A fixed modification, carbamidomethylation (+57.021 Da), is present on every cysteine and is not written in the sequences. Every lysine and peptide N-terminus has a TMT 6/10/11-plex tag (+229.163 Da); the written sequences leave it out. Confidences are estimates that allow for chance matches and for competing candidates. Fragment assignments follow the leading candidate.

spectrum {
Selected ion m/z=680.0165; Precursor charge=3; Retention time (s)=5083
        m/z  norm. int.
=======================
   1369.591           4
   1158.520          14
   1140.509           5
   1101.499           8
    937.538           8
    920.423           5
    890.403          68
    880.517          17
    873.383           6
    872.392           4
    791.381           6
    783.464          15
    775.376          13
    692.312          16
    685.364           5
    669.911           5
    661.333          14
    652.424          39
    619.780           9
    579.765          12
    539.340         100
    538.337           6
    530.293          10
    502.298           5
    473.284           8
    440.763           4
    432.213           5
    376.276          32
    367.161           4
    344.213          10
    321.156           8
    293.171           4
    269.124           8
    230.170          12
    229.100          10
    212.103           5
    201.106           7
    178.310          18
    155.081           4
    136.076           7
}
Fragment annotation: {"376.28": "y1+", "539.34": "y2+", "652.42": "y3+", "783.46": "y4+", "880.52": "y5+", "440.76": "y5++", "937.54": "y6+", "344.21": "b1+", "530.29": "b2+", "661.33": "b3+", "775.38": "b4+", "890.40": "b5+", "1101.50": "b7+", "1158.52": "b8+", "872.39": "b5-H2O+", "873.38": "b5-NH3+", "1140.51": "b8-H2O+", "1369.59": "b10-NH3+", "502.30": "a2+", "155.08": "int GP", "201.11": "int PM-CO", "212.10": "int PN", "229.10": "int PM", "269.12": "int PNG", "136.08": "imm(Y)", "230.17": "whole tag"}
Best candidate: NWMNDPNGPMIYK
Posterior probability: 0.99
Mods: only the fixed ones
Molecular formula: C86[13C]8H142N20[15N]2O24S2
Monoisotopic mass: 2037.0218 Da
Explained intensity: 80%
Bond coverage: 11 of 12
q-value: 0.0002

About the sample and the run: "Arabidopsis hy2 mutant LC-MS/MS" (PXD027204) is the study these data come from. The specimen is from Arabidopsis thaliana. Digestion enzyme: trypsin. These are HCD spectra acquired on Orbitrap Fusion Lumos.